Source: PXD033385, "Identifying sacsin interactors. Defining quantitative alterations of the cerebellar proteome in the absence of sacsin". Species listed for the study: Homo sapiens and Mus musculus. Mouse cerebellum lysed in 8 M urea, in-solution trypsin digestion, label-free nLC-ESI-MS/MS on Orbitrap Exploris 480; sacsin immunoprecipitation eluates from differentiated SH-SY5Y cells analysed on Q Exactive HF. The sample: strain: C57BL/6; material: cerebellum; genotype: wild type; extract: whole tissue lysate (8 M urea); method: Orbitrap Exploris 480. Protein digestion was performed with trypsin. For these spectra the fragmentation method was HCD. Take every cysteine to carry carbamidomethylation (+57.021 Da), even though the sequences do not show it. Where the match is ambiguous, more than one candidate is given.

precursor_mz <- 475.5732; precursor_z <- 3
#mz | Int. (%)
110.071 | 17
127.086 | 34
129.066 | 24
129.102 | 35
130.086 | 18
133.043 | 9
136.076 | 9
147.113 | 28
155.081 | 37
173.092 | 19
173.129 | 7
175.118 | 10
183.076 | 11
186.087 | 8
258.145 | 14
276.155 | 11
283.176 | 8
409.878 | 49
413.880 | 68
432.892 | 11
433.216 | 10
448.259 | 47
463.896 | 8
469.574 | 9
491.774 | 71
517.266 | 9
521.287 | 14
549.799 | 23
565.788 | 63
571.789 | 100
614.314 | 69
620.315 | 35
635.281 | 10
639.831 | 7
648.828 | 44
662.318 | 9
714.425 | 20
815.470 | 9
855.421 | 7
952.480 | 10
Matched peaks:
* 175.118 = y1 +R
* 448.259 = y8 2+
* 491.774 = y9 2+ +S
* 571.789 = y10 2+ +C
* 620.315 = y11 2+ +P
* 413.880 = y11 3+
* 648.828 = y12 2+ +G
* 129.066 = b2 +GA
* 186.087 = b3 +G
* 469.574 = precursor-H2O 3+
* 133.043 = imm(C(cam))
Suggested sequence: GAGPCSPGLERAPR - 90%
Modifications: only the fixed ones; Explained intensity: 43%; Bond coverage: 6 of 13; Source protein: Inositol-trisphosphate 3-kinase A (Itpka, Q8R071); Species: Mus musculus; Measured neutral mass: 1423.698 Da; Residues whose order the peaks leave open: G1-A2, P7-P13